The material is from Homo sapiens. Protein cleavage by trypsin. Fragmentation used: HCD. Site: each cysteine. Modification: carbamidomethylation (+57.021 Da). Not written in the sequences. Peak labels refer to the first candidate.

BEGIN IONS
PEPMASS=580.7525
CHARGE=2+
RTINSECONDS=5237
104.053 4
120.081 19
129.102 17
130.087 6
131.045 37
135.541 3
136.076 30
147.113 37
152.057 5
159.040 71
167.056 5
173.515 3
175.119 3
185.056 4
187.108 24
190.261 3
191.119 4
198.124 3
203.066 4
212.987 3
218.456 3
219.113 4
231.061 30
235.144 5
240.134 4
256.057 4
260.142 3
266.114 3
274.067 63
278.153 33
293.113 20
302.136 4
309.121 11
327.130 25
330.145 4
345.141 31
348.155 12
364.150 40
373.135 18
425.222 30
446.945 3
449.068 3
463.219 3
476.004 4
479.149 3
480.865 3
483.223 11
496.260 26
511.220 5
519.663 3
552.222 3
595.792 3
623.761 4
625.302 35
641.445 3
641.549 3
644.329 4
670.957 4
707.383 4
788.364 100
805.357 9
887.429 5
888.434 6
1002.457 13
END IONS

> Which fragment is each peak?
147.11 y(1); 278.15 y(2); 425.22 y(3); 496.26 y(4); 625.30 y(5); 788.36 y(6); 887.43 y(7); 1002.46 y(8); 159.04 b(1); 274.07 b(2); 373.14 b(3); 129.10 y(1)-H2O; 130.09 y(1)-NH3; 260.14 y(2)-H2O; 256.06 b(2)-H2O; 131.05 a(1); 345.14 a(3); 191.12 internal AF-CO; 219.11 internal AF; 293.11 internal YE; 330.15 internal EAF-H2O; 348.16 internal EAF; 364.15 internal YEA; 463.22 internal VYEA; 511.22 internal YEAF; 104.05 imm M; 120.08 imm F; 136.08 imm Y; 888.43 y(7) isotope

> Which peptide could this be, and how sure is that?
(carb)-DDVYEAFMK
Posterior probability: 0.99
Lower-ranked matches: none found

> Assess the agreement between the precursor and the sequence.
The calculated m/z comes out at 580.7501, for an error of +4.2 ppm.

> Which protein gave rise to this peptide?
WW domain-binding protein 11 (WBP11, Q9Y2W2), residues 627 to 635.

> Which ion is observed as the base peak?
m/z 788.364 is assigned as y(6), that is, the last 6 residues (YEAFMK), charge 1+.

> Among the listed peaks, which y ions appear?
y1, y2, y3, y4, y5, y6, y7 and y8.